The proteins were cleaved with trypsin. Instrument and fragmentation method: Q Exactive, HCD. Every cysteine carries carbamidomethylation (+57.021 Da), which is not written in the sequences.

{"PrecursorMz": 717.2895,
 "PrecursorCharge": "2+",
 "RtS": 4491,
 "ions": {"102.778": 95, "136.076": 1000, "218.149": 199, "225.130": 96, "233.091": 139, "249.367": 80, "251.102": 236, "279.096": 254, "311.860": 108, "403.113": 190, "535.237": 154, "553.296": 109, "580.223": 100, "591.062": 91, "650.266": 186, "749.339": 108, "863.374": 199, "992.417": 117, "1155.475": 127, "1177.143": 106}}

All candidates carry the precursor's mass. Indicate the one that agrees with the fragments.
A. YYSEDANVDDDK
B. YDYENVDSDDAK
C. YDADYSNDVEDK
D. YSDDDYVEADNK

Option B. Matched b and y ions: 0 for A, 8 for B, 2 for C and 1 for D.

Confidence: secure, 99%
Ions assigned:
- 136.076: imm. Y
- 218.149: y2
- 251.102: a2
- 279.096: b2
- 535.237: y5
- 650.266: y6
- 749.339: y7
- 863.374: y8
- 992.417: y9
- 1155.475: y10